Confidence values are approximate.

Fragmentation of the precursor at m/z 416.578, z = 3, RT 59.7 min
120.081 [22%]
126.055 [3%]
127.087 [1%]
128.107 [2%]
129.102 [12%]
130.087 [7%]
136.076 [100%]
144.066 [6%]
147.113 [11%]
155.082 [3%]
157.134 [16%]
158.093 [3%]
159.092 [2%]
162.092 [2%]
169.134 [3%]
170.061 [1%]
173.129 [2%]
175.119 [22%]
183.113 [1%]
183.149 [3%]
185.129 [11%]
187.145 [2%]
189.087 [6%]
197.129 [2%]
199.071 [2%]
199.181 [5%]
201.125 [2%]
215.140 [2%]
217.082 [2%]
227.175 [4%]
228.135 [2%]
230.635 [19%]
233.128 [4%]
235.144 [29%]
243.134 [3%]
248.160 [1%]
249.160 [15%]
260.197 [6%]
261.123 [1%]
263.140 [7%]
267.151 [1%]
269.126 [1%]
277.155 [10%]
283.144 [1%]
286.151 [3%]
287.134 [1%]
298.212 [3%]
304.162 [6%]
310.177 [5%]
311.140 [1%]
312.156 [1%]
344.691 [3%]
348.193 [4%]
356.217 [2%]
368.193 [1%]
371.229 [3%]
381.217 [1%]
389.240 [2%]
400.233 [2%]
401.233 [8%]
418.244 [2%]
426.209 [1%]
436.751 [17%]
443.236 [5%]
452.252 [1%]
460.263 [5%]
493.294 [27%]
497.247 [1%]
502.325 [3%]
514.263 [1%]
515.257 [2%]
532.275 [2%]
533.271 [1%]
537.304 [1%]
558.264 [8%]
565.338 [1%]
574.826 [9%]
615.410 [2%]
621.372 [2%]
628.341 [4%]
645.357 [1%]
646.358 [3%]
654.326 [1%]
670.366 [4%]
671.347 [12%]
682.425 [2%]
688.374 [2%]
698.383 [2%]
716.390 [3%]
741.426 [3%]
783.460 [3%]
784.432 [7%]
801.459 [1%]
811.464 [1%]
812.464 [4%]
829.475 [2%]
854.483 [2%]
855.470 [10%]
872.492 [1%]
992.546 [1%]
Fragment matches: 136.076: immonium Y, 235.144: a2, 493.294: y8++, 175.119: y1, 230.635: y3++, 436.751: y7++, 157.134: int LA-CO, 249.160: int YL-CO, 671.347: y5-NH3, 185.129: int LA, 855.470: y7-NH3, 277.155: int YL, 574.826: y9++, 558.264: y4-NH3, 401.233: y6++, 784.432: y6-NH3, 263.140: b2, 304.162: y2, 443.236: y3-NH3, 460.263: y3, 199.181: int IL-CO, 348.193: int YLA, 227.175: int IL, 670.366: y5-H2O, 344.691: y5++, 158.093: y1-NH3, 286.151: y2-H2O, 298.212: int LAI, 688.374: y5, 854.483: y7-H2O, 537.304: b9++, 872.492: y7, 287.134: y2-NH3, 514.263: int LDRE, 801.459: y6
Top hit: VYLAILDRER, 90%
Mods: none | Calculated monoisotopic mass: 1246.7034 Da | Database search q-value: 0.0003 | Neutral mass: 1246.712 Da | Residues whose order the peaks leave open: L6-D7

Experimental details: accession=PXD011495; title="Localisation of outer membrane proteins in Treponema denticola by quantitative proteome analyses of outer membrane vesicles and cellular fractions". Origin (species): Treponema denticola ATCC 35405. Recorded for this sample: strain: ATCC 35405. Proteins were subjected to digestion with trypsin. MS2 spectra: HCD, acquired on Q Exactive.